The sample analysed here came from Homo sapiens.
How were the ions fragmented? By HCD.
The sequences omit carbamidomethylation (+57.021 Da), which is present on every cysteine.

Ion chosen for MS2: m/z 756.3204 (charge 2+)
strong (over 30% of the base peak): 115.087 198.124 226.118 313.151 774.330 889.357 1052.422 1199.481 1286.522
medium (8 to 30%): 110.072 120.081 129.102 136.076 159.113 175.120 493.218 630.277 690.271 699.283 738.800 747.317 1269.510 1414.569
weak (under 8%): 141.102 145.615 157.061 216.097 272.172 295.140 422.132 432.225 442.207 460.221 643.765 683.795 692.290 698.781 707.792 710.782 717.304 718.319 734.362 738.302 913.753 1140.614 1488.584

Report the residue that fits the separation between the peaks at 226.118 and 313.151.
Gap 87.033: serine (S), residue mass 87.032.

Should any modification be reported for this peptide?
No modification to report.

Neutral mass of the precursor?
Neutral mass = 2 × (m/z − 1.00728) = 1510.626 Da.

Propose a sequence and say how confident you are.
PQSFYDGSHSCAR (0.99)

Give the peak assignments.
ion	m/z
b2	226.118
y11	1286.522
y7	774.330
y8	889.357
y9	1052.422
b3	313.151
y10	1199.481
a2	198.124
y12-NH3 2+	699.283
y5	630.277
immonium H	110.072
p-H2O 2+	747.317
y4	493.218
y1	175.120
immonium Y	136.076
y12	1414.569
immonium F	120.081
y11-NH3	1269.510
y12 2+	707.792
y6	717.304
b4	460.221
y12-H2O 2+	698.781
y11 2+	643.765
b3-H2O	295.140
b4-H2O	442.207
a4	432.225
b6	738.302
internal-QS	216.097

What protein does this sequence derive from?
S-methyl-5'-thioadenosine phosphorylase (MTAP, Q13126), residues 121 to 133.

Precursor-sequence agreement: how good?
The deviation from the calculated m/z of 756.3202 is +0.2 ppm.